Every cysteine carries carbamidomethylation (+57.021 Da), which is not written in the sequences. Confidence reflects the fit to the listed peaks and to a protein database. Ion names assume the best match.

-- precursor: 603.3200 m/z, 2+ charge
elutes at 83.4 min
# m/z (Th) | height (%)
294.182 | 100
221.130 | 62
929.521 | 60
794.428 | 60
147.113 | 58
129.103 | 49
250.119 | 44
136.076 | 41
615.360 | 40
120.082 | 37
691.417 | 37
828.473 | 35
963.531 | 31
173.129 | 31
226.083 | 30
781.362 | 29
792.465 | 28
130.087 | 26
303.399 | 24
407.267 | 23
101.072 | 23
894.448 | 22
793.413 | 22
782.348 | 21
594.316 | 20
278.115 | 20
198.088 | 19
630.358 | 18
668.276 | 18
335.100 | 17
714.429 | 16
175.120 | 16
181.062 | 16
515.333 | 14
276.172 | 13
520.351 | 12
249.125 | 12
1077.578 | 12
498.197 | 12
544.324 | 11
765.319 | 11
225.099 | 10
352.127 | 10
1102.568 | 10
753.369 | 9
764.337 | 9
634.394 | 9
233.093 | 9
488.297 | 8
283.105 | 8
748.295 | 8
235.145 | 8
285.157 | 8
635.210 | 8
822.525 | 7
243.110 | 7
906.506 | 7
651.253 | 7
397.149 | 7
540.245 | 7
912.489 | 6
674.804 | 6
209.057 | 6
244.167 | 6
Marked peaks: a1 at 101.072; imm F at 120.082; y1-H2O at 129.103; y1-NH3 at 130.087; y1 at 147.113; b2-H2O at 225.099; b2-NH3 at 226.083; b2 at 243.110; y2-H2O at 276.172; b3-NH3 at 283.105; internal GNL at 285.157; y2 at 294.182; b4-NH3 at 397.149; y3 at 407.267; b5-NH3 at 498.197; y4 at 520.351; prec-H2O²⁺ at 594.316; y5 at 634.394; b7-H2O at 668.276; y6 at 691.417; b8-H2O at 781.362; b8-NH3 at 782.348; y7 at 792.465; b9-H2O at 894.448; y8 at 906.506; y9 at 963.531; y10 at 1077.578
Possible peptides:
- QNGNTGNLIFK (firm, 99%)
PTMs: none | Formula: C52H84N16O17 | Theoretical neutral mass: 1204.6200 Da | Matched intensity: 48% | Bonds covered: 10 of 10 | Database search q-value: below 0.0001 | Measured neutral mass: 1204.625 Da | Residues whose order the peaks leave open: none

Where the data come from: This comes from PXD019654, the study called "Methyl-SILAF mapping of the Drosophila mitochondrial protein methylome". The sample was taken from Drosophila melanogaster. The proteins underwent trypsin digestion. Which fragmentation method? HCD.